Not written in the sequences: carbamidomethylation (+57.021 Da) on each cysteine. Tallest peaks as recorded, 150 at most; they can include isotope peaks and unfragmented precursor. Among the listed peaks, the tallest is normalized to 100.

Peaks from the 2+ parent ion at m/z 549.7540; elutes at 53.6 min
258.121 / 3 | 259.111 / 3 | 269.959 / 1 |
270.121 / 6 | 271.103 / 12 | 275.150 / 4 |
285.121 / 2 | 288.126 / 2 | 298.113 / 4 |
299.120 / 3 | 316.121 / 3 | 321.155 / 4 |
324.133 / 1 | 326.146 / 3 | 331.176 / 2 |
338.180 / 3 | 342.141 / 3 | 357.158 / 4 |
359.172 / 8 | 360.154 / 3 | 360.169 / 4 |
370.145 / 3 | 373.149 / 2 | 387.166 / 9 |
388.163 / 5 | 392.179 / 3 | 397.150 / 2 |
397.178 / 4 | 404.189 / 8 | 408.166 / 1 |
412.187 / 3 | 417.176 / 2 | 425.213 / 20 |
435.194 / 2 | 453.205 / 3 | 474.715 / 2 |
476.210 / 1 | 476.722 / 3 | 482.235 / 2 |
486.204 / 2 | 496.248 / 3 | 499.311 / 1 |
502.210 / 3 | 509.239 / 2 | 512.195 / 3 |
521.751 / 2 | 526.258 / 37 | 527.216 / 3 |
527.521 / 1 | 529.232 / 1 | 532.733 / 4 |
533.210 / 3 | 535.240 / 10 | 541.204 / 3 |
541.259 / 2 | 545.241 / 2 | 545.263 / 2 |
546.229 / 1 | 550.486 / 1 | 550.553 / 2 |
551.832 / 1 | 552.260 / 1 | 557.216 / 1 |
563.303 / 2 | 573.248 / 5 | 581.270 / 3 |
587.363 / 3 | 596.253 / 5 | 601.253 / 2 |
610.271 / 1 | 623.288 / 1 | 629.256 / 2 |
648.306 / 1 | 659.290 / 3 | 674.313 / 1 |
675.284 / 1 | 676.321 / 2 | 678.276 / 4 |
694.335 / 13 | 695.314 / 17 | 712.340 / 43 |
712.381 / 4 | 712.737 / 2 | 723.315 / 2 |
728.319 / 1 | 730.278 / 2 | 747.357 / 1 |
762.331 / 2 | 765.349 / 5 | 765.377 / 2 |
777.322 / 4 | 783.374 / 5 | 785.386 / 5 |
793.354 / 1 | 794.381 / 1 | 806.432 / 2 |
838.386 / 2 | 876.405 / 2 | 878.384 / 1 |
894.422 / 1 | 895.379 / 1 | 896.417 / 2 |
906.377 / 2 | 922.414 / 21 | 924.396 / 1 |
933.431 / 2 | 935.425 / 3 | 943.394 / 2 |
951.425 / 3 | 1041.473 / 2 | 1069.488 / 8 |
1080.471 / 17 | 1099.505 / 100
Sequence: GFE[Dehydrated]AWTSYR (prob. 0.90)
PTMs: dehydration on E3; Elemental formula: C52H67N13O14; Calculated monoisotopic mass: 1097.4930 Da; Precursor mass error: +0.4 ppm; Matched intensity: 32%; Backbone bonds with an ion: 8 of 8; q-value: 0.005; Species: Flavobacterium johnsoniae
Fragment annotation: [(338.18, "y2 +YR"), (425.21, "y3 +S"), (526.26, "y4 +T"), (712.34, "y5 +W"), (783.37, "y6 +A"), (894.42, "y7 +E[Dehydrated]"), (1041.47, "y8 +F"), (387.17, "b4"), (573.25, "b5 +W"), (924.40, "b8 +TSY"), (321.16, "y2-NH3"), (509.24, "y4-NH3"), (694.34, "y5-H2O"), (695.31, "y5-NH3"), (765.38, "y6-H2O"), (876.41, "y7-H2O"), (298.11, "b3-H2O"), (906.38, "b8-H2O"), (359.17, "a4")]

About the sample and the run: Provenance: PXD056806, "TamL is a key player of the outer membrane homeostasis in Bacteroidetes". In terms of species, the sample is from Flavobacterium johnsoniae. Conditions of this sample: medium: CYE medium. Protease for the digest: trypsin. Instrument used: timsTOF Pro.